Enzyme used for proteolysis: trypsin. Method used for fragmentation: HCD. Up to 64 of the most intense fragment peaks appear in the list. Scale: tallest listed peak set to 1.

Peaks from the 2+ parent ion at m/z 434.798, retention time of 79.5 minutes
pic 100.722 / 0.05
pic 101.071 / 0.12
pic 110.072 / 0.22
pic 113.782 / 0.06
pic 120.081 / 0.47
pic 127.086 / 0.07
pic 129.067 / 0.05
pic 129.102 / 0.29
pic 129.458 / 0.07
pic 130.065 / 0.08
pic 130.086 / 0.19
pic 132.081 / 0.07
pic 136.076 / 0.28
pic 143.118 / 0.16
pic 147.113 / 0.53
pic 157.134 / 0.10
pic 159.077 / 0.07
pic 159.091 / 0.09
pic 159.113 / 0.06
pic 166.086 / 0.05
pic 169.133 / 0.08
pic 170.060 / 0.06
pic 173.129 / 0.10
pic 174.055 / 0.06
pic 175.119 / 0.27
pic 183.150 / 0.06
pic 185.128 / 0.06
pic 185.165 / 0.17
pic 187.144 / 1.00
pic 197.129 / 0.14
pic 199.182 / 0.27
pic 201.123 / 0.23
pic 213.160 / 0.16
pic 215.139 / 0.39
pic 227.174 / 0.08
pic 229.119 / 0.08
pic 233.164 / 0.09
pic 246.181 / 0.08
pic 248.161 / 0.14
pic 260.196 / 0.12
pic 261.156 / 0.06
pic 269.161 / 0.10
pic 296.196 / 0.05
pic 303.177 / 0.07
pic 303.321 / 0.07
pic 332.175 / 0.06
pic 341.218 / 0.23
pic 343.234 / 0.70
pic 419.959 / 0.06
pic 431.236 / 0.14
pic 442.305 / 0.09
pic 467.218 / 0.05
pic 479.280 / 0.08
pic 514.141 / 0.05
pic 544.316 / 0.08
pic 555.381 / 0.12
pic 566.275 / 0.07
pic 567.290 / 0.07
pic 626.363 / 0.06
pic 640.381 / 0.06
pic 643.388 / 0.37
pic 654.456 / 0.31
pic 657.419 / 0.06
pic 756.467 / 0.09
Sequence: TLVLVPVK - 0.99
Formula: C42H77N9O10
Theoretical neutral mass: 867.5793 Da
Bond coverage: 6 of 7
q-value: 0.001
Precursor neutral mass: 867.581 Da
Residues the ladder does not order: T1-L2
Labelled peaks:
ion	m/z
a2	187.144
y3	343.234
y1	147.113
b2	215.139
y6	654.456
y1-H2O	129.102
y1-NH3	130.086
b2-H2O	197.129
y5	555.381
y4	442.305
y2	246.181
b3-H2O	296.196